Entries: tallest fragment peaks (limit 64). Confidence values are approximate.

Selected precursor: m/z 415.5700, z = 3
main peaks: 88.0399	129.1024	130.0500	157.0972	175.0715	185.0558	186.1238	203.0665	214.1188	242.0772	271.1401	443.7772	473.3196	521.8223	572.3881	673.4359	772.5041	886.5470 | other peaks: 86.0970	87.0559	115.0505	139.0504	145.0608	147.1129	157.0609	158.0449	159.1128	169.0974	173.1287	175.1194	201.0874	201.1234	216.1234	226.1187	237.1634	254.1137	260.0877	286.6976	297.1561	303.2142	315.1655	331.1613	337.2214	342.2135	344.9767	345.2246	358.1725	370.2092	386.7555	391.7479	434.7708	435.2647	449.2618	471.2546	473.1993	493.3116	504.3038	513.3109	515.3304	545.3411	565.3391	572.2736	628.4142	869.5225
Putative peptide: DSGVNVTVGLRK
Confidence: 99%
Other candidates: none
Theoretical neutral mass: 1243.6884 Da
Error: -0.2 ppm
Share of listed intensity explained: 83%
Backbone bonds with an ion: 10 of 11
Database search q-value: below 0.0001
Source protein: Ketol-acid reductoisomerase (NADP(+)) (ilvC, Q0KCU2)
Location: 37-48
Taxon: Cupriavidus necator
Order not shown by the fragments: G9-L10
Peak identities:
L/I immonium	86.0970
N immonium	87.0559
a1	88.0399
y1-H2O	129.1024
internal-SG	145.0608
y1	147.1129
internal-GV	157.0972
internal-VT-CO	173.1287
a2	175.0715
b2-H2O	185.0558
internal-VN-CO	186.1238
internal-VT	201.1234
b2	203.0665
internal-VN	214.1188
y4++	237.1634
b3-H2O	242.0772
b3	260.0877
internal-GVN	271.1401
y5++	286.6976
internal-NVT-H2O	297.1561
y2	303.2142
internal-NVT	315.1655
y6++	337.2214
internal-SGVN	358.1725
internal-GVNV	370.2092
y7++	386.7555
y8-H2O++	434.7708
y8-NH3++	435.2647
y8++	443.7772
b5	473.1993
y4	473.3196
y9++	493.3116
y10-NH3++	513.3109
y10++	521.8223
y11++	565.3391
b6	572.2736
y5	572.3881
y6	673.4359
y7	772.5041
y8-NH3	869.5225
y8	886.5470

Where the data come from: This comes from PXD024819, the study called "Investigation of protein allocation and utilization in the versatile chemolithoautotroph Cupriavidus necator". Species sampled: Cupriavidus necator H16. Sample details: strain: H16 (DSM 428); genome: GCA_000009285.2; material: whole cells; setting: chemostat steady state; medium: minimal medium, ammonium limitation (fructose carbon source); dilution rate: 0.20 per hour. Cleavage enzyme: trypsin. The instrument was Q Exactive HF, and the fragmentation method was HCD.